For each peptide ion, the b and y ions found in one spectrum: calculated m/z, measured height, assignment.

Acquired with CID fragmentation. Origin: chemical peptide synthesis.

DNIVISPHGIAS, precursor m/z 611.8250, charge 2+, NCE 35
    pic 230.077 intensité 1700 (b2)
    pic 343.161 intensité 3301 (b3)
    pic 442.230 intensité 4299 (b4)
    pic 484.251 intensité 500 (y5)
    pic 497.290 intensité 300 (y10^2)
    pic 523.785 intensité 300 (b10^2)
    pic 554.311 intensité 100 (y11^2)
    pic 555.314 intensité 6201 (b5)
    pic 559.304 intensité 1899 (b11^2)
    pic 581.304 intensité 1400 (y6)
    pic 642.346 intensité 800 (b6)
    pic 668.336 intensité 10000 (y7)
    pic 781.420 intensité 7002 (y8)
    pic 880.489 intensité 5098 (y9)
    pic 993.573 intensité 500 (y10)
    pic 1046.563 intensité 900 (b10)
    pic 1117.600 intensité 100 (b11)

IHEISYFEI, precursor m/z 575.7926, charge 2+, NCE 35
    pic 251.150 intensité 200 (b2)
    pic 261.145 intensité 1000 (y2)
    pic 380.193 intensité 400 (b3)
    pic 408.213 intensité 1400 (y3)
    pic 445.724 intensité 1400 (b7^2)
    pic 493.277 intensité 1200 (b4)
    pic 510.245 intensité 10000 (b8^2)
    pic 519.251 intensité 100 (y8^2)
    pic 580.309 intensité 100 (b5)
    pic 658.308 intensité 600 (y5)
    pic 743.372 intensité 2800 (b6)
    pic 890.441 intensité 4800 (b7)
    pic 1019.483 intensité 7002 (b8)

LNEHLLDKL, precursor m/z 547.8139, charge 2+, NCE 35
    pic 228.134 intensité 1700 (b2)
    pic 244.658 intensité 1700 (y4^2)
    pic 247.622 intensité 100 (b4^2)
    pic 260.197 intensité 2500 (y2)
    pic 301.200 intensité 400 (y5^2)
    pic 304.164 intensité 100 (b5^2)
    pic 357.177 intensité 1899 (b3)
    pic 360.706 intensité 300 (b6^2)
    pic 369.729 intensité 700 (y6^2)
    pic 375.224 intensité 2000 (y3)
    pic 418.219 intensité 400 (b7^2)
    pic 434.250 intensité 1100 (y7^2)
    pic 482.267 intensité 9902 (b8^2)
    pic 488.308 intensité 3501 (y4)
    pic 491.272 intensité 10000 (y8^2)
    pic 494.236 intensité 2200 (b4)
    pic 601.392 intensité 2500 (y5)
    pic 607.320 intensité 4500 (b5)
    pic 720.404 intensité 5698 (b6)
    pic 738.451 intensité 3701 (y6)
    pic 835.431 intensité 8799 (b7)
    pic 867.493 intensité 3101 (y7)
    pic 963.526 intensité 1400 (b8)
    pic 981.536 intensité 1100 (y8)

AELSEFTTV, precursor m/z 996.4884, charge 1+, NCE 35
    pic 314.171 intensité 667 (b3)
    pic 467.250 intensité 500 (y4)
    pic 530.246 intensité 2167 (b5)
    pic 596.293 intensité 667 (y5)
    pic 677.314 intensité 4666 (b6)
    pic 683.325 intensité 667 (y6)
    pic 778.362 intensité 7334 (b7)
    pic 796.409 intensité 2333 (y7)
    pic 879.409 intensité 10000 (b8)

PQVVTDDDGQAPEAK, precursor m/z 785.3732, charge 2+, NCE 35
    pic 226.119 intensité 1300 (b2)
    pic 325.187 intensité 4099 (b3)
    pic 347.193 intensité 200 (y3)
    pic 408.198 intensité 300 (y8^2)
    pic 424.255 intensité 2400 (b4)
    pic 444.245 intensité 5098 (y4)
    pic 515.282 intensité 2300 (y5)
    pic 523.225 intensité 200 (y10^2)
    pic 525.303 intensité 900 (b5)
    pic 573.749 intensité 100 (y11^2)
    pic 623.283 intensité 200 (y12^2)
    pic 640.330 intensité 2100 (b6)
    pic 643.341 intensité 400 (y6)
    pic 672.818 intensité 200 (y13^2)
    pic 700.362 intensité 3501 (y7)
    pic 736.847 intensité 400 (y14^2)
    pic 755.357 intensité 2000 (b7)
    pic 815.389 intensité 2200 (y8)
    pic 870.384 intensité 2100 (b8)
    pic 927.405 intensité 100 (b9)
    pic 930.416 intensité 3799 (y9)
    pic 1045.443 intensité 3799 (y10)
    pic 1055.464 intensité 1300 (b10)
    pic 1126.501 intensité 3999 (b11)
    pic 1146.491 intensité 10000 (y11)
    pic 1223.554 intensité 200 (b12)
    pic 1245.559 intensité 7300 (y12)
    pic 1344.628 intensité 5898 (y13)
    pic 1352.596 intensité 1000 (b13)
    pic 1423.634 intensité 600 (b14)